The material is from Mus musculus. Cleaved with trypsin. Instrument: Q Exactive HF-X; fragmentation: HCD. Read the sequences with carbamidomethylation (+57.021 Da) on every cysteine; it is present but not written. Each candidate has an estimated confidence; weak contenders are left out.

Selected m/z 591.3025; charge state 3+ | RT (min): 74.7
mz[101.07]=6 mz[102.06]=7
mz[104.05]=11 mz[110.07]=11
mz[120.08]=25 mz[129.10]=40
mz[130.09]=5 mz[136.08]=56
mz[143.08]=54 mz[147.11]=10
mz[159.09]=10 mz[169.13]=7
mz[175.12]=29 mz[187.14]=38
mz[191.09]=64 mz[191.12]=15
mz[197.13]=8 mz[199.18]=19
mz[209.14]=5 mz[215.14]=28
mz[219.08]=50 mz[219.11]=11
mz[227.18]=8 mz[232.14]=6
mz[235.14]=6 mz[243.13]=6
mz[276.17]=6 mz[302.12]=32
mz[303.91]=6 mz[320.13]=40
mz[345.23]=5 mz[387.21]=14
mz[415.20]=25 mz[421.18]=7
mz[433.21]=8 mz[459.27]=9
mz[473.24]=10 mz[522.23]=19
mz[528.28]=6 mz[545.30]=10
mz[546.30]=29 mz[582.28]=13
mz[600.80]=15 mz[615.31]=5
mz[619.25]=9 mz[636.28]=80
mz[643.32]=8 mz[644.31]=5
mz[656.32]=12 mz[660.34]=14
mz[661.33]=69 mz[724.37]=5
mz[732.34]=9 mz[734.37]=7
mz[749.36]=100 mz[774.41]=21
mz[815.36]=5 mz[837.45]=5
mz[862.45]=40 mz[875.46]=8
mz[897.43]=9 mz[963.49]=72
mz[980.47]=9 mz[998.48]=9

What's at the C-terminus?
Arginine [R].

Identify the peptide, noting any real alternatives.
FKIEESYTLN(+0.98)SNLGR
Confidence in the match: 0.98

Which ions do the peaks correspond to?
102.06 = imm E, 120.08 = imm F, 136.08 = imm Y, 175.12 = y1, 232.14 = y2, 276.17 = b2, 345.23 = y3, 459.27 = y4, 546.30 = y5, 643.32 = y6-H2O, 661.33 = y6, 734.37 = b6, 774.41 = y7, 875.46 = y8, 897.43 = b7, 980.47 = b8-H2O, 998.48 = b8

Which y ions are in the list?
y1, y2, y3, y4, y5, y6, y7 and y8.

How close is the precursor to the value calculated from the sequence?
Calculation gives m/z 591.3002, hence an error of +3.9 ppm.

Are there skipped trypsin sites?
The chain stayed uncut after K2, which makes 1.